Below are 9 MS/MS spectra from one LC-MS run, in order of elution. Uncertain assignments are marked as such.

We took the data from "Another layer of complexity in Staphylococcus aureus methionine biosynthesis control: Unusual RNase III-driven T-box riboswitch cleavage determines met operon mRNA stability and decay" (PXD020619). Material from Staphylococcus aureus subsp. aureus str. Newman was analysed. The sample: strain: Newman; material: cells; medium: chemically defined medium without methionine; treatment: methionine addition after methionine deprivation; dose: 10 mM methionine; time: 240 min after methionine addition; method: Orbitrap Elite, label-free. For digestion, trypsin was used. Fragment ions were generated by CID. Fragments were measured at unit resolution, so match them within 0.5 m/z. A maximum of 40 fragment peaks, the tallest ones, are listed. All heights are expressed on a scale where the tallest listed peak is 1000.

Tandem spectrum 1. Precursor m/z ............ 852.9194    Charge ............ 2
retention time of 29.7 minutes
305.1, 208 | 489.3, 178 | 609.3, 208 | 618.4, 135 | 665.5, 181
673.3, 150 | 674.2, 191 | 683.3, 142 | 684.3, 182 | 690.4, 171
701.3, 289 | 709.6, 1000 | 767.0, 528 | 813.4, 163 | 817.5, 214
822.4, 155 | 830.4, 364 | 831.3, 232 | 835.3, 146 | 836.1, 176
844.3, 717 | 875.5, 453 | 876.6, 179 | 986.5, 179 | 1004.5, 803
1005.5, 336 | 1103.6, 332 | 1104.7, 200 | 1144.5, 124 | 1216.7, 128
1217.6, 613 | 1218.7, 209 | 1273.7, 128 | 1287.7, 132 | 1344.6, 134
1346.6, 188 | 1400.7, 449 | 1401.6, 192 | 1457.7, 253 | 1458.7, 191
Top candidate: ATDAENVEK(cam)EEAITK (55%); ATDAENVEKEEAITK(cam) (5%)
The doubt is over which residue is modified.
Marked peaks, taking the likeliest candidate: 609.3: y10^2 | 683.3: b7-H2O | 684.3: b7-NH3 | 690.4: y6 | 701.3: b7 | 709.6: y12^2 | 767.0: y13^2 | 813.4: b8-NH3 | 817.5: y14^2 | 830.4: b8 | 831.3: b8 M+1 | 844.3: parent-H2O^2 | 875.5: y7 | 876.6: y7 M+1 | 986.5: y8-H2O | 1004.5: y8 | 1005.5: y8 M+1 | 1103.6: y9 | 1104.7: y9 M+1 | 1144.5: b10 | 1217.6: y10 | 1218.7: y10 M+1 | 1344.6: b12 | 1346.6: y11 | 1400.7: y12-NH3 | 1401.6: y12-NH3 M+1 | 1457.7: b13 | 1458.7: b13 M+1

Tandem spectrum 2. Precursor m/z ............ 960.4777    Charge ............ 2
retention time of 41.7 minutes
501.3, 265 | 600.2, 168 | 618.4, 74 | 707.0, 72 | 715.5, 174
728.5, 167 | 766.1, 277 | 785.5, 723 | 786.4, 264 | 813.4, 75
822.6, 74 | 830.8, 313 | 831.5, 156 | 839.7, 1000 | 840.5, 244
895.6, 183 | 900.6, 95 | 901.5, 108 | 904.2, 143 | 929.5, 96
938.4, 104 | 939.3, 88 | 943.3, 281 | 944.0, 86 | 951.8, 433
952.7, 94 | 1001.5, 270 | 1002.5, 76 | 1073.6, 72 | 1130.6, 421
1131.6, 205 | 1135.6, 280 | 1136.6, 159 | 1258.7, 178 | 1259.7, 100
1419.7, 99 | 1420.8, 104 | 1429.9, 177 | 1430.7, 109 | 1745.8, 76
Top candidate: IEFTGNKETDK(cam)VYYR (70%)
Marked peaks: 501.3: y3 | 600.2: y4 | 715.5: y11^2 | 766.1: y12^2 | 785.5: y5 | 786.4: y5 M+1 | 839.7: y13^2 | 900.6: y6 | 901.5: b8-H2O | 904.2: y14^2 | 951.8: parent-H2O^2 | 1001.5: y7 | 1130.6: y8 | 1131.6: y8 M+1 | 1135.6: b10 | 1136.6: b10 M+1 | 1258.7: y9 | 1259.7: y9 M+1 | 1419.7: b12 | 1420.8: b12 M+1 | 1429.9: y11 | 1430.7: y11 M+1 | 1745.8: b14

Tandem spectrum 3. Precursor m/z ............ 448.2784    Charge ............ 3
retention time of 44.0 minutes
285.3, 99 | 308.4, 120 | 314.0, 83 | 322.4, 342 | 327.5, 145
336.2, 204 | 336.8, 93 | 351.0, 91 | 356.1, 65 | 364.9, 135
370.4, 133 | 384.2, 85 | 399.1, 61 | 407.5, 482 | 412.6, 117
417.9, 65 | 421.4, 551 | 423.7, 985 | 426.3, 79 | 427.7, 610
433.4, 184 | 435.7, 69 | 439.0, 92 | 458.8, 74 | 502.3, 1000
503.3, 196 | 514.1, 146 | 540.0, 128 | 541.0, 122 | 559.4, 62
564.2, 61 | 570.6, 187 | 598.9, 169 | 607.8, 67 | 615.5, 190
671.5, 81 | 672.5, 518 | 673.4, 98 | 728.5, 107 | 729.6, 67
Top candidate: KK(cam)LPFGIGQIGK (45%); (cam)-KKLPFGIGQIGK (15%); K(cam)KLPFGIGQIGK (10%)
The doubt is over which residue is modified.
Marked peaks, taking the likeliest candidate: 308.4: y6^2 | 364.9: b6^2 | 421.4: b7^2 | 458.8: y9^2 | 502.3: y5 | 503.3: y5 M+1 | 514.1: b9^2 | 570.6: b10^2 | 598.9: b11^2 | 607.8: y11^2 | 615.5: y6 | 671.5: b5 | 672.5: y7 | 673.4: y7 M+1 | 728.5: b6

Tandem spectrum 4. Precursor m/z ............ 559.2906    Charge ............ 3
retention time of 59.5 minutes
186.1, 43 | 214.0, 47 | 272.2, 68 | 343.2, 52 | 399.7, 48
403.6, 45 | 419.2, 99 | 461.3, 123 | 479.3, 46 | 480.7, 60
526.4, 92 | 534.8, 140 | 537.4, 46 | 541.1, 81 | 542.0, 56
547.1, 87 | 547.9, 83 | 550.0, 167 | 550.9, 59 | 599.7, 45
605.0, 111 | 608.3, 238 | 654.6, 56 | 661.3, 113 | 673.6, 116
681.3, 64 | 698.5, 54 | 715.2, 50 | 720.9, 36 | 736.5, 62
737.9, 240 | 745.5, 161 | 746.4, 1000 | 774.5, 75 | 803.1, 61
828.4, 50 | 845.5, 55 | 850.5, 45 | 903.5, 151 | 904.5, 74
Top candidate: ALGNH(cam)IYNQFINSK (80%); (cam)-ALGNHIYNQFINSK (5%)
The doubt is over which residue is modified.
Marked peaks, taking the likeliest candidate: 461.3: y4 | 534.8: b9^2 | 608.3: y5 or b10^2 | 661.3: y10^2 | 736.5: y6 | 746.4: y12^2 | 803.1: y13^2 | 850.5: y7

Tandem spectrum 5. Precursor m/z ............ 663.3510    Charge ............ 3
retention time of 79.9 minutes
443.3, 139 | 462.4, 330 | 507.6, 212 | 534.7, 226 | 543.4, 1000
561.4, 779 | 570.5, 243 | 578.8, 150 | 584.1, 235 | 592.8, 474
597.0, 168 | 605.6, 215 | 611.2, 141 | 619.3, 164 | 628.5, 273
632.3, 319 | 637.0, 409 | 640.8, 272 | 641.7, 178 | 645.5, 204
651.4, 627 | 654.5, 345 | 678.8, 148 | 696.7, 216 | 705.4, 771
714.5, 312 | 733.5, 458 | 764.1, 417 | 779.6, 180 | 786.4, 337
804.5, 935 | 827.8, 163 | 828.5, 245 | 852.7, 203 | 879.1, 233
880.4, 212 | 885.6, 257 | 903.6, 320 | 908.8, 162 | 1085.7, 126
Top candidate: (cam)-KSTDALLNNAVATAVETGR (30%); K(cam)STDALLNNAVATAVETGR (15%); KSTD(cam)ALLNNAVATAVETGR (5%)
The doubt is over which residue is modified.
Marked peaks, taking the likeliest candidate: 462.4: y4 | 561.4: y5 | 584.1: b11-H2O^2 | 592.8: b11^2 | 628.5: b12^2 | 632.3: y6 | 645.5: a6 | 678.8: b13^2 | 714.5: b14^2 | 733.5: y7 | 764.1: b15^2 | 804.5: y8 | 828.5: b16^2 | 879.1: b17^2 | 885.6: y9-H2O | 903.6: y9 | 1085.7: b10

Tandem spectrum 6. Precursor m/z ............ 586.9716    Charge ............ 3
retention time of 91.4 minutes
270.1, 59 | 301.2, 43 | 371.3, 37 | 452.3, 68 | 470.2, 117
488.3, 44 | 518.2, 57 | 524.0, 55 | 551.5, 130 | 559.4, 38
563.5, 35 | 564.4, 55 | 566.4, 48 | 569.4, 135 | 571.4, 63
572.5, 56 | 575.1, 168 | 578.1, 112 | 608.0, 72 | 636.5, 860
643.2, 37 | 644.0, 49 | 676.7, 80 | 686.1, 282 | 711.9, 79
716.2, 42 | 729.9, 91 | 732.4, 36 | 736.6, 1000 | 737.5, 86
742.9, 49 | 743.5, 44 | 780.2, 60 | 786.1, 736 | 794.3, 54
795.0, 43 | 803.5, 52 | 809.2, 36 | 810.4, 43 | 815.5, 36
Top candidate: STVTVGLADAFH(cam)ELNK (20%); STVTVGLAD(cam)AFHELNK (5%); STVTVGLADAFHE(cam)LNK (5%)
The doubt is over which residue is modified.
Marked peaks, taking the likeliest candidate: 270.1: b3-H2O | 470.2: b5-H2O | 488.3: b5 | 551.5: y9^2 | 608.0: y10^2 | 636.5: y11^2 | 686.1: y12^2 | 736.6: y13^2 | 786.1: y14^2

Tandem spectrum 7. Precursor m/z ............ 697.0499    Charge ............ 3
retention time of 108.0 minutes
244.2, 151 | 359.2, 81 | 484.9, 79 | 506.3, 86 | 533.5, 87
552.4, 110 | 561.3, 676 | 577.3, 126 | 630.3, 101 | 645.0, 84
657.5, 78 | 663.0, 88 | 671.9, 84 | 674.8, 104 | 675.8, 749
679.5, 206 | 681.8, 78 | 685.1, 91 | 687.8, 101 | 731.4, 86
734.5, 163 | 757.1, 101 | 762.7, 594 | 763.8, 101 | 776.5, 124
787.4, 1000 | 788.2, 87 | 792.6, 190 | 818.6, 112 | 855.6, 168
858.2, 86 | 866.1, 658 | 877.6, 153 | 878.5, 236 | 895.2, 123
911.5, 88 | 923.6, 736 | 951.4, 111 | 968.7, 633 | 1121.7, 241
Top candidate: (cam)-SLINKEILPFTAQAFDPK (50%); SLINK(cam)EILPFTAQAFDPK (15%); SLINKE(cam)ILPFTAQAFDPK (5%)
The doubt is over which residue is modified.
Marked peaks, taking the likeliest candidate: 244.2: y2 | 359.2: y3 | 484.9: b8^2 | 506.3: y4 | 533.5: b9^2 | 552.4: y10-H2O^2 | 561.3: y10^2 | 577.3: y5 | 657.5: b11^2 | 674.8: y12^2 | 757.1: b13^2 | 776.5: y7 | 792.6: b14^2 | 855.6: b7 | 866.1: b15^2 | 877.6: y8 | 923.6: b16^2 | 968.7: b8 | 1121.7: y10

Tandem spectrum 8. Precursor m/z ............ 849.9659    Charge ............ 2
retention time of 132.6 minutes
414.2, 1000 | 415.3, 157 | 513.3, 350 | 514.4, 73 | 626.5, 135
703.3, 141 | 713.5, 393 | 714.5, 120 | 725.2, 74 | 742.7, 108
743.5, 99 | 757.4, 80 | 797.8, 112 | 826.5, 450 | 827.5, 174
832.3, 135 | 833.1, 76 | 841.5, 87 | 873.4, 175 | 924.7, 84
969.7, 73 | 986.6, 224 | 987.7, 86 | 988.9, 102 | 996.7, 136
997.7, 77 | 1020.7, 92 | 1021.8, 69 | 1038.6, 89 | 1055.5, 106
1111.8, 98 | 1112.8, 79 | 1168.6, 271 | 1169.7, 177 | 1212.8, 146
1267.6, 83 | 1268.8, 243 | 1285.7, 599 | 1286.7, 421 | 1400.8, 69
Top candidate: (cam)-AGLGMTDGILSLVPAAR (65%)
Marked peaks: 414.2: y4 | 415.3: y4 M+1 | 513.3: y5 | 514.4: y5 M+1 | 626.5: y6 | 703.3: b7 | 713.5: y7 | 714.5: y7 M+1 | 757.4: y15^2 | 826.5: y8 | 827.5: y8 M+1 | 873.4: b9 | 986.6: b10 | 987.7: b10 M+1 | 996.7: y10 | 997.7: y10 M+1 | 1055.5: b11-H2O | 1111.8: y11 | 1112.8: y11 M+1 | 1168.6: b12-H2O | 1169.7: b12-H2O M+1 | 1212.8: y12 | 1285.7: b13 | 1286.7: b13 M+1 | 1400.8: y14

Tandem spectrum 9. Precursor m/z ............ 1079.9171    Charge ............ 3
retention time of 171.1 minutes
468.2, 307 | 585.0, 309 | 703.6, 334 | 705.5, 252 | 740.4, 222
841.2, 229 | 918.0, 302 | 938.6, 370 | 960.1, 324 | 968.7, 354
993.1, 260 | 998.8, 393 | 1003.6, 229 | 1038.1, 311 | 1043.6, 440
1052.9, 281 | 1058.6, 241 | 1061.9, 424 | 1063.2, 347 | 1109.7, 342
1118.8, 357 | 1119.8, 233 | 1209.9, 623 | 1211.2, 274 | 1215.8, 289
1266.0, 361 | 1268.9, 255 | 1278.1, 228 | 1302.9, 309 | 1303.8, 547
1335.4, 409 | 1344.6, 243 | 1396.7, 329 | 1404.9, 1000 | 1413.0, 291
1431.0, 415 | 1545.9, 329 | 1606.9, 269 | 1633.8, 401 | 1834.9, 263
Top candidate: NIPGVQVTTAQGLN(deam)VLDITNADSLVITEAAAK (30%); NIPGVQVTTAQGLNVLDITN(deam)ADSLVITEAAAK (10%)
The doubt is over which residue is modified.
Marked peaks, taking the likeliest candidate: 703.6: y7 | 918.0: b18^2 | 968.7: b19^2 | 1109.7: b11 | 1118.8: b22^2 | 1209.9: b24-H2O^2 | 1266.0: y25^2 | 1302.9: y13 | 1431.0: b28-H2O^2 | 1606.9: b16 | 1834.9: b18